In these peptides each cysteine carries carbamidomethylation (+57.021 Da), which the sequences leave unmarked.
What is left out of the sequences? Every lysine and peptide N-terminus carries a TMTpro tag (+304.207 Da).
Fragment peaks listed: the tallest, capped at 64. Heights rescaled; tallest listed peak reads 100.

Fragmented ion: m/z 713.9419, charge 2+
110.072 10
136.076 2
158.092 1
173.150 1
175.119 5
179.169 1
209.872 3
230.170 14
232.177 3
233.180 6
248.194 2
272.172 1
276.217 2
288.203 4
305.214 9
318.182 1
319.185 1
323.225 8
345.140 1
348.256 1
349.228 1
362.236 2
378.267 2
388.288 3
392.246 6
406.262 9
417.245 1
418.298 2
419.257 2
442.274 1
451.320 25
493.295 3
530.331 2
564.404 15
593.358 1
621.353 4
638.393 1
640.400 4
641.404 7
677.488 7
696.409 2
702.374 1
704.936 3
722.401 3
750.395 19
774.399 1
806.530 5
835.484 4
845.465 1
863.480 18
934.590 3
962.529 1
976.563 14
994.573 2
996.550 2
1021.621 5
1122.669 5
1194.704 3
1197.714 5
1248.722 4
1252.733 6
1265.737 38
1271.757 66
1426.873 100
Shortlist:
#1 TSQEILK (prob. 99%)
Chemical formula: C51[13C]14H113N11[15N]4O19; Monoisotopic mass: 1425.8688 Da; Mass error: +0.3 ppm; Intensity explained: 52%; Cleavages seen: 6 of 6; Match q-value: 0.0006; Source protein: Ral GTPase-activating protein subunit beta (LOC103067582, A0A9F5IJS6); Protein positions: 7-13; Species: Python bivittatus; Observed mass: 1425.869 Da
Peak labels: 305.214 = cleaved tag | 345.140 = int(SQE) | 378.267 = a1+ | 406.262 = b1+ | 451.320 = y1+ | 493.295 = b2+ | 564.404 = y2+ | 593.358 = a3+ | 621.353 = b3+ | 677.488 = y3+ | 704.936 = p-H2O++ | 722.401 = a4+ | 750.395 = b4+ | 806.530 = y4+ | 835.484 = a5+ | 845.465 = b5-H2O+ | 863.480 = b5+ | 934.590 = y5+ | 976.563 = b6+ | 1021.621 = y6+ | 1426.873 = p+

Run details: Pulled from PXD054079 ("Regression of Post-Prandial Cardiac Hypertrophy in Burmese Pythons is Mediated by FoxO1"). Sample origin: Python bivittatus. Recorded for this sample: material: heart ventricle tissue; mixed: pooled feeding timepoints (TMT multiplex). Enzymatic digestion was performed using trypsin. Spectrometer: Q Exactive HF-X. The software merged each recognised isotope cluster into one peak at charge 1.